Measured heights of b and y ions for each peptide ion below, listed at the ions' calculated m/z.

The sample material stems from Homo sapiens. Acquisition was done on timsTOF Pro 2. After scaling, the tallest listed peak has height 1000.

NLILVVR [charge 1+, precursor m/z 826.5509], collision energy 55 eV
274.187; 454 = y(2) / 341.218; 861 = b(3) / 373.256; 639 = y(3) / 454.302; 954 = b(4) / 486.340; 972 = y(4)
553.371; 806 = b(5) / 652.439; 1000 = b(6) / 712.508; 370 = y(6)

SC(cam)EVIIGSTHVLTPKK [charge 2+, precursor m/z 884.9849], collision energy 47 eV
275.208; 919 = y(2) / 372.261; 516 = y(3) / 377.113; 782 = b(3) / 473.308; 589 = y(4) / 476.181; 621 = b(4)
586.392; 524 = y(5) / 589.265; 637 = b(5) / 822.520; 363 = y(7) / 923.567; 500 = y(8) / 947.450; 97 = b(9)
1010.599; 524 = y(9) / 1067.621; 677 = y(10) / 1180.705; 605 = y(11) / 1293.789; 1000 = y(12) / 1296.662; 298 = b(12)

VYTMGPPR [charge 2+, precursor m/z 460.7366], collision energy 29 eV
364.187; 289 = b(3) / 369.224; 165 = y(3) / 426.246; 459 = y(4) / 557.286; 546 = y(5) / 658.334; 1000 = y(6)
821.397; 711 = y(7)

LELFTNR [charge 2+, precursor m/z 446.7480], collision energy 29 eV
243.134; 245 = b(2) / 390.210; 337 = y(3) / 537.278; 448 = y(4) / 604.334; 295 = b(5) / 650.362; 1000 = y(5)
779.405; 295 = y(6)

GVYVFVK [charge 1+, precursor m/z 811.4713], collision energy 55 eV
320.160; 630 = b(3) / 419.229; 1000 = b(4) / 492.318; 645 = y(4) / 566.297; 862 = b(5) / 655.381; 297 = y(5)
665.366; 572 = b(6)

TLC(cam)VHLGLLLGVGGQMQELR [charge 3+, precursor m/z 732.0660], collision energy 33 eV
504.289; 755 = b(9)++ / 545.304; 588 = y(4) / 589.342; 1000 = b(11)++ / 676.345; 392 = y(5) / 781.403; 627 = b(7)
804.403; 559 = y(6) / 825.447; 843 = b(16)++ / 861.425; 274 = y(7) / 894.487; 892 = b(8) / 918.446; 990 = y(8)
1007.571; 745 = b(9) / 1017.515; 951 = y(9) / 1074.536; 627 = y(10) / 1187.620; 441 = y(11)

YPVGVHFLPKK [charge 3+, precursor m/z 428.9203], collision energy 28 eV
275.208; 299 = y(2) / 372.261; 655 = y(3) / 385.240; 763 = y(6)++ / 463.285; 531 = y(8)++ / 485.345; 446 = y(4)
561.345; 1000 = y(10)++ / 632.413; 554 = y(5) / 653.341; 469 = b(6) / 769.472; 480 = y(6) / 800.409; 192 = b(7)
925.562; 254 = y(8) / 1024.630; 458 = y(9)